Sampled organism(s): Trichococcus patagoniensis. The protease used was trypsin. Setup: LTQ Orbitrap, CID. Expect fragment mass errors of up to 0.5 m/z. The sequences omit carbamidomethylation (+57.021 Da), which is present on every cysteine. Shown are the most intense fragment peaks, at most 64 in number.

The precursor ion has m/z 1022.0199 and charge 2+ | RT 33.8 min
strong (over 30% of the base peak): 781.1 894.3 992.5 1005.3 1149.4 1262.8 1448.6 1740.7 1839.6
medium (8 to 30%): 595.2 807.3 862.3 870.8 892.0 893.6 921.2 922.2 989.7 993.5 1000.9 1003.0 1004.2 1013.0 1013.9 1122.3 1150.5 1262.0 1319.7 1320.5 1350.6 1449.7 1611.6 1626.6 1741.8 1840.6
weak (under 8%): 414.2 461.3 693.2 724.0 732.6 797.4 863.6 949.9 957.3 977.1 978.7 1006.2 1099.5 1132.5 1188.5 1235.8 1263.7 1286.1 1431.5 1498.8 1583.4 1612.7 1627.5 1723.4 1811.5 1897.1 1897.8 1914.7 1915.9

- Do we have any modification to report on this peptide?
  No, none to report.

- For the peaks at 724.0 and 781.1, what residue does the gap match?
  The gap comes to 57.1. The residue that fits is glycine (G), residue mass 57.0.

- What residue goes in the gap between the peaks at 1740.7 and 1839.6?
  The gap comes to 98.9. The residue that fits is valine (V), residue mass 99.1.

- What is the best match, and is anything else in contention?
  FIREFNNVELGEYEVGK
Certainty: confident

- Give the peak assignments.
  b_9 = 1149.4 | b_12 = 1448.6 | b_14 = 1740.7 | b_15 = 1839.6 | b_10 = 1262.8 | y_7 = 781.1 | y_8 = 894.3 | b_13 = 1611.6 | b_15 isotope = 1840.6 | b_7 = 921.2 | y_12 = 1350.6 | y_5 = 595.2 | b_9 isotope = 1150.5 | y_15 2+ = 892.0 | p-NH3 2+ = 1013.9 | b_14 isotope = 1741.8 | b_11 = 1319.7 | p-H2O 2+ = 1013.0 | y_10 = 1122.3 | b_6 = 807.3 | b_14 2+ = 870.8 | b_12 isotope = 1449.7 | y_14 = 1626.6 | b_7 isotope = 922.2 | b_13 isotope = 1612.7 | y_6 = 724.0 | b_9-NH3 = 1132.5 | y_4-H2O = 414.2 | b_10 isotope = 1263.7 | b_5 = 693.2 | y_14 isotope = 1627.5 | b_12-NH3 = 1431.5

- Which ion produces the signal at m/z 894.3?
  You are looking at y_8 at m/z 894.3, which corresponds to the last 8 residues (LGEYEVGK), charge 1+.

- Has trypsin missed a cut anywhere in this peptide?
  The chain stayed uncut after R3, which makes 1.

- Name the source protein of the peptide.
  Large ribosomal subunit protein uL3 (rplC, A0A2T5IPA3), residues 79 to 95.